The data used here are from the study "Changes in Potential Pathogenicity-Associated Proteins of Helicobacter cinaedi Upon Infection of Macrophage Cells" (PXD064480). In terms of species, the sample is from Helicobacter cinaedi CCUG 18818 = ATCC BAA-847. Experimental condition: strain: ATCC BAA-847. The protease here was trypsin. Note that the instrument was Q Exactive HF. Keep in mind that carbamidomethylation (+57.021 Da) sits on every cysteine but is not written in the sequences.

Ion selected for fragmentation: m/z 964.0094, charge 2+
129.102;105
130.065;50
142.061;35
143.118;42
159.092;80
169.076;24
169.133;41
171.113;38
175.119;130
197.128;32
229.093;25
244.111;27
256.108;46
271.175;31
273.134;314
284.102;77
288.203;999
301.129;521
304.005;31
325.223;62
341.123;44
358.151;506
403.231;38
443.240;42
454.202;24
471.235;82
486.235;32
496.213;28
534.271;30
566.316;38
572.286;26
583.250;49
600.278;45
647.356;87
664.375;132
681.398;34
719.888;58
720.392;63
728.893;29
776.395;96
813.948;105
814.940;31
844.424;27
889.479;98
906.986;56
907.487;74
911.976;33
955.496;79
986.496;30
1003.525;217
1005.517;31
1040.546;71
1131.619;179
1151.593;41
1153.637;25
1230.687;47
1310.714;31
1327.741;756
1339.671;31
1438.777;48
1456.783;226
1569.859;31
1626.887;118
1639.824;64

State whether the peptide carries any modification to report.
No, nothing to report.

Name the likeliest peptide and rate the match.
NWGIEPVKNIELMDIR - very strong

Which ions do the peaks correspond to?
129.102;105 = none
130.065;50 = none
142.061;35 = none
143.118;42 = int(GI-CO)
159.092;80 = imm W
169.076;24 = none
169.133;41 = int(PV-CO)
171.113;38 = int(GI)
175.119;130 = y1
197.128;32 = int(PV)
229.093;25 = none
244.111;27 = none
256.108;46 = none
271.175;31 = y2-NH3
273.134;314 = a2
284.102;77 = b2-NH3
288.203;999 = y2
301.129;521 = b2
304.005;31 = none
325.223;62 = int(PVK)
341.123;44 = b3-NH3
358.151;506 = b3
403.231;38 = y3
443.240;42 = a4
454.202;24 = none
471.235;82 = b4
486.235;32 = int(WGIE)
496.213;28 = none
534.271;30 = y4
566.316;38 = y9++
572.286;26 = a5
583.250;49 = b5-NH3
600.278;45 = b5
647.356;87 = y5
664.375;132 = y11++
681.398;34 = int(PVKNIE)
719.888;58 = y12-H2O++
720.392;63 = y12-H2O++ M+1
728.893;29 = y12++
776.395;96 = y6
813.948;105 = y14++
814.940;31 = none
844.424;27 = none
889.479;98 = y7
906.986;56 = y15++
907.487;74 = y15++ M+1
911.976;33 = none
955.496;79 = prec-NH3++
986.496;30 = y8-NH3
1003.525;217 = y8
1005.517;31 = none
1040.546;71 = none
1131.619;179 = y9
1151.593;41 = none
1153.637;25 = none
1230.687;47 = y10
1310.714;31 = y11-NH3
1327.741;756 = y11
1339.671;31 = none
1438.777;48 = y12-H2O
1456.783;226 = y12
1569.859;31 = y13
1626.887;118 = y14
1639.824;64 = b14

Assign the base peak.
m/z 288.203, ion y2, the last 2 residues (IR), charge 1+.

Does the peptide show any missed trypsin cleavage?
The chain stayed uncut after K8, which makes 1.